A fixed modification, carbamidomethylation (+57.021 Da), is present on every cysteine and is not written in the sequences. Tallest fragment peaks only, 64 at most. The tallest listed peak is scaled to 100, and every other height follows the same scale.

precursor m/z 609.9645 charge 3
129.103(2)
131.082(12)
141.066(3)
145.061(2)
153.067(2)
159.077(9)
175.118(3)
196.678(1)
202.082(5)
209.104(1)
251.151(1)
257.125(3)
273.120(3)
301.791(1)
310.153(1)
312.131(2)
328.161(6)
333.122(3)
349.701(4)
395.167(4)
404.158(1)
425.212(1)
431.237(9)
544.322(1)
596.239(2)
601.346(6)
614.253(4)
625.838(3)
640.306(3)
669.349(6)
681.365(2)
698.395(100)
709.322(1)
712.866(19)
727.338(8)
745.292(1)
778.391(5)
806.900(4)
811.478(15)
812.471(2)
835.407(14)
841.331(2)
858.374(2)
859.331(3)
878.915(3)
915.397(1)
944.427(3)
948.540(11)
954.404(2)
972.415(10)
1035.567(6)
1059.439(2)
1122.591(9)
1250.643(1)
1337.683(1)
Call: ASGGMSSQSSHLPGIGAQR [99%]
Formula: C73H122N26O27S
Calculated monoisotopic mass: 1826.8693 Da
Error: +1.3 ppm
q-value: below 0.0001
Protein match: Cullin-1 (SMACR_07196, A0A8S8ZRM1)
Protein positions: 64-82
Protein's organism: Sordaria macrospora
Matched peaks: 131.082 -> a2, 141.066 -> b2-H2O, 145.061 -> internal-SG, 159.077 -> b2, 175.118 -> y1, 202.082 -> internal-SGG, 251.151 -> internal-HL, 257.125 -> internal-GAQ, 273.120 -> b4, 312.131 -> internal-SSH, 333.122 -> internal-SGGM, 349.701 -> y7 2+, 404.158 -> b5, 425.212 -> internal-SSHL, 431.237 -> y4, 544.322 -> y5, 601.346 -> y6, 625.838 -> y12 2+, 669.349 -> y13 2+, 681.365 -> y7-NH3, 698.395 -> y7, 712.866 -> y14 2+, 778.391 -> y15 2+, 806.900 -> y16 2+, 811.478 -> y8, 835.407 -> y17 2+, 878.915 -> y18 2+, 948.540 -> y9, 1035.567 -> y10, 1122.591 -> y11, 1250.643 -> y12, 1337.683 -> y13

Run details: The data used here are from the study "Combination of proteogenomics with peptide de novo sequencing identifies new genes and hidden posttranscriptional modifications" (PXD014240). The sample comes from Sordaria macrospora. Experimental condition: strain: R19027 (wild type); genotype: wild type; genome: PRJNA391581; material: mycelium; time: 7 days; medium: BMM liquid medium; method: trypsin digestion, pH 8. Enzyme used for proteolysis: trypsin.